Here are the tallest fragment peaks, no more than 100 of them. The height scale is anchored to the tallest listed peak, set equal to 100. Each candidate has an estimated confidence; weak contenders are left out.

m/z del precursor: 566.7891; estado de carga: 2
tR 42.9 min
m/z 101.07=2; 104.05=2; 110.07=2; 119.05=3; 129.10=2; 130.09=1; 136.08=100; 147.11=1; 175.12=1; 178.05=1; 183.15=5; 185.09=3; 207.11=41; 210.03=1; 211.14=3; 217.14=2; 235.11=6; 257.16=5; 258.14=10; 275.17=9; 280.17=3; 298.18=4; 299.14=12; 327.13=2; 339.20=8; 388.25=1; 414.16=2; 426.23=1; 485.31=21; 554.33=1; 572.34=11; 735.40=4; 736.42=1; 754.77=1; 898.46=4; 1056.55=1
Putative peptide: AYYYSPLQK
Estimated probability: 0.99
Formula: C55H77N11O15
Calculated monoisotopic mass: 1131.5601 Da
Explained intensity: 94%
Cleavages seen: 7 of 8
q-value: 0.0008
Residues whose order the peaks leave open: A1-Y2
Peaks accounted for: y1 = 147.11, y2 = 275.17, y3 = 388.25, y4 = 485.31, y5 = 572.34, y6 = 735.40, y7 = 898.46, b2 = 235.11, y1-H2O = 129.10, y1-NH3 = 130.09, y2-H2O = 257.16, y2-NH3 = 258.14, y5-H2O = 554.33, a2 = 207.11, internal PL-CO = 183.15, internal SP = 185.09, internal PL = 211.14, internal SPL-H2O = 280.17, internal SPL = 298.18, internal YY-CO = 299.14, internal YY = 327.13, internal PLQ = 339.20, internal YYS = 414.16, internal SPLQ = 426.23, imm. Q = 101.07, imm. Y = 136.08

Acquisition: Conditions of this sample: material: cell pellet. The enzyme used for digestion was trypsin. Spectra from Q Exactive.